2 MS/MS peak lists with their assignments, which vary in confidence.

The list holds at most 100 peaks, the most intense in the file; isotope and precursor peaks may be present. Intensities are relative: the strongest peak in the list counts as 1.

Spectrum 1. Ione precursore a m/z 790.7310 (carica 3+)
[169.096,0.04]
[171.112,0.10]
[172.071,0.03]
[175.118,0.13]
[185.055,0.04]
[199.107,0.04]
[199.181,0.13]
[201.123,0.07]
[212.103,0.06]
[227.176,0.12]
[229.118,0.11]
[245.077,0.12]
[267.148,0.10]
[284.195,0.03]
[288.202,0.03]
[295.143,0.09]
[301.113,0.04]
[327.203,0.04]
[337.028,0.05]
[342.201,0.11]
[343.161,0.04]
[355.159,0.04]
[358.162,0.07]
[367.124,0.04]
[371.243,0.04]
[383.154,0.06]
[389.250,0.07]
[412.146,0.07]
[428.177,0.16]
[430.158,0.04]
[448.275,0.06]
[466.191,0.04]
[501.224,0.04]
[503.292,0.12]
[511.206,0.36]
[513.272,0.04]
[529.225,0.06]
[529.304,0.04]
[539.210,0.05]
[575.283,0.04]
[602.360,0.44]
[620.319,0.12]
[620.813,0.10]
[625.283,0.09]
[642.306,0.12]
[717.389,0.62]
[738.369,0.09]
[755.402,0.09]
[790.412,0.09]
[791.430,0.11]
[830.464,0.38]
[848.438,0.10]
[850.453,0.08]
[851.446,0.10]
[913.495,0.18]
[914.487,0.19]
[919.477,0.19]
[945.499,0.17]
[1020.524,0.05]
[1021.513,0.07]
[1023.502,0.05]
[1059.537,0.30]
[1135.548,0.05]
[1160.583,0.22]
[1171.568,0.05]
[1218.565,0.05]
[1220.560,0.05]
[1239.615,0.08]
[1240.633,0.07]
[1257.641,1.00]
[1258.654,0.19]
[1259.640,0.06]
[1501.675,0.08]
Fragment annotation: 175.118 y1 +R, 288.202 y2 +L, 389.250 y3 +T, 503.292 y4 +N, 602.360 y5 +V, 717.389 y6 +D, 830.464 y7 +L, 945.499 y8 +D, 1059.537 y9 +N, 1160.583 y10 +T, 1257.641 y11 +P, 430.158 b4, 529.225 b5 +V, 642.306 b6 +L, 755.402 b7 +L, 371.243 y3-H2O, 1239.615 y11-H2O, 620.319 y11-H2O++, 620.813 y11-NH3++, 412.146 b4-H2O, 511.206 b5-H2O, 625.283 b6-NH3, 738.369 b7-NH3, 850.453 b8-H2O, 851.446 b8-NH3, 171.112 int PT-CO, 172.071 int GN, 199.107 int PT, 199.181 int LL-CO, 201.123 int LD-CO, 227.176 int LL, 229.118 int LD, 245.077 int DE, 301.113 int EGN, 327.203 int NVL, 342.201 int LLD, 343.161 int NDL, 358.162 int LDE, 428.177 int PTND, 1258.654 y11 M+1
Possible peptides:
#1 EEGNVLLLDEPTNDLDVNTLR with an M+1 precursor - secure, 99%

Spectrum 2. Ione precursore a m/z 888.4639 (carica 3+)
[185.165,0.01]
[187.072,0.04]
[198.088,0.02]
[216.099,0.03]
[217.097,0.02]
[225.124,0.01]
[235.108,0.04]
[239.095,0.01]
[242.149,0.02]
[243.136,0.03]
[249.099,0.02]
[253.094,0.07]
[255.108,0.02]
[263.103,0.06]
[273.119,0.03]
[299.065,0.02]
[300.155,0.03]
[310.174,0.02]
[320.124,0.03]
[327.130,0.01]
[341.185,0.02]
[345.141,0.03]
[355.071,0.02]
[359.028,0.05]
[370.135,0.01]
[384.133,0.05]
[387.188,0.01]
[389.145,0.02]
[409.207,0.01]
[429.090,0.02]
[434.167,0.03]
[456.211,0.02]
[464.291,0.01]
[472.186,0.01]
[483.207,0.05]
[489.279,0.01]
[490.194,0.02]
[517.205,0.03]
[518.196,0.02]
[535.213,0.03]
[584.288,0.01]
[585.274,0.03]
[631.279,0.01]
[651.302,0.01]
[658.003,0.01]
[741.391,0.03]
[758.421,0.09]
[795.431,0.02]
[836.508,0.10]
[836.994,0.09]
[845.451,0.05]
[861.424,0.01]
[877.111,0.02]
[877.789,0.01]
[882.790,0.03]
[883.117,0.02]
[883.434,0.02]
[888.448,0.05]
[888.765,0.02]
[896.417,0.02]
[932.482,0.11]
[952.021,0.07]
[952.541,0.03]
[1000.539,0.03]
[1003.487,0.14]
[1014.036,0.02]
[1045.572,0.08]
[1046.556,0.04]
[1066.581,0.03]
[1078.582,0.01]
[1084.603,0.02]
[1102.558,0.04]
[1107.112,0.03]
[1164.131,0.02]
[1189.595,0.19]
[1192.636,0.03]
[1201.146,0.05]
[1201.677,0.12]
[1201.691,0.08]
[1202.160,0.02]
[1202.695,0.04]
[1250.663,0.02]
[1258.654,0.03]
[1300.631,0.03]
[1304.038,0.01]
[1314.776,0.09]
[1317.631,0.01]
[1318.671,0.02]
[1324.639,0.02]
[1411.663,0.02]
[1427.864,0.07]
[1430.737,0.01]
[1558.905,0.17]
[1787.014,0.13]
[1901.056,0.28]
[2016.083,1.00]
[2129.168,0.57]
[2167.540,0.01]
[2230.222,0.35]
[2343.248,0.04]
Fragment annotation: nothing assigned
Possible peptides: unidentified

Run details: The sample was obtained from Flavobacterium johnsoniae. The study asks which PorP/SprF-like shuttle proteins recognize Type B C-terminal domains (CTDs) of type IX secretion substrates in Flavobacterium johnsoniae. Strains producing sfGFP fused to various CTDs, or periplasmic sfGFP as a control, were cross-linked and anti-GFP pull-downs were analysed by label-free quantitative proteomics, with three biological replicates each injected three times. Protease for the digest: trypsin. Run on Q Exactive Plus. Multiply charged fragments may be listed at their singly charged m/z, since the data were charge-deconvoluted.